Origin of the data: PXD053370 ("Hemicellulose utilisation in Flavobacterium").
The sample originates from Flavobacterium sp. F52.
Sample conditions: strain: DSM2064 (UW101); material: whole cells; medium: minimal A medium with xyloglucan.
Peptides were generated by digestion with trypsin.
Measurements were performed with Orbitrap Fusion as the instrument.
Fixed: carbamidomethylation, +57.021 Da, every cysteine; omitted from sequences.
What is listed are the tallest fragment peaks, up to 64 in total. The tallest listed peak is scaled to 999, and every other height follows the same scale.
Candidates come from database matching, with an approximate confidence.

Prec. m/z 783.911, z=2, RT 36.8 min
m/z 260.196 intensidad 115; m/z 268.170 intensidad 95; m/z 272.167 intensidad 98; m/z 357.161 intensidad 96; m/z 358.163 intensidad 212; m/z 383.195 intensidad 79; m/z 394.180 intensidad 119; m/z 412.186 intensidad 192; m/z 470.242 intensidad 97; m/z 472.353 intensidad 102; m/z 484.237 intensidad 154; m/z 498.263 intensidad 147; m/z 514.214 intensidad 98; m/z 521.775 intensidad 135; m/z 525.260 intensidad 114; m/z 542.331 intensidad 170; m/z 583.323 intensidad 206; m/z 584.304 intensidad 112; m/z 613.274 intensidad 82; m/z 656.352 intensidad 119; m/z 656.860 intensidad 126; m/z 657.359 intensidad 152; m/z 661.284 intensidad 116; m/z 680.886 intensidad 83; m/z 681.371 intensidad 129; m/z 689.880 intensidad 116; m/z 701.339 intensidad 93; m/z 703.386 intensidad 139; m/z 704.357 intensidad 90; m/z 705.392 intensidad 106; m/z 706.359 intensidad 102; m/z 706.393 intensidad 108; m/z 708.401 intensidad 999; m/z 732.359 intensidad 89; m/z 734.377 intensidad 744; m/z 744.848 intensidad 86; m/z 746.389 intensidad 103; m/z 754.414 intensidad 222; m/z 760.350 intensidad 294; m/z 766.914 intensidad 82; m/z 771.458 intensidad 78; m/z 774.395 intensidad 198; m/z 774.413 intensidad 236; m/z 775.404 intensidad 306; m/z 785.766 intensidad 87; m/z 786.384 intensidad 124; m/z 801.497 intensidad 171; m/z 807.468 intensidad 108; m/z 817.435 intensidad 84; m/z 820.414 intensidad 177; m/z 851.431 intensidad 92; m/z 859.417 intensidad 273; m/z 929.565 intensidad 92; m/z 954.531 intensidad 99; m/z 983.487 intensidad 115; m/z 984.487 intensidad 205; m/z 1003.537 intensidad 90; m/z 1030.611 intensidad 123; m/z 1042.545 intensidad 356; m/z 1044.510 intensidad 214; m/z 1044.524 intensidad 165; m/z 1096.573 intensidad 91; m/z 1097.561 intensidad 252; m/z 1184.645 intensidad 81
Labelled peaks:
708.401 y6
734.377 y13++
775.404 p-NH3++
760.350 b7
859.417 b8
484.237 b5
498.263 y4
661.284 int. PGETEF
584.304 y10-NH3++
807.468 y7
954.531 y8
514.214 int. PGETE
272.167 y2
613.274 b6
1184.645 y10
383.195 b4
Proposed sequence: VPGETEFVPLPEPR
Confidence: secure
Modified residues: none | Chemical formula: C72H111N17O22 | Calculated monoisotopic mass: 1565.8090 Da | Share of listed intensity explained: 37% | Bond coverage: 8 of 13
Probable second peptide in the scan: CPVILYDYPANIK (2+, m/z 783.41): y2 260.196, b4 470.242, y5 542.331, b5 583.323, y6 705.392, b6 746.389, y7 820.414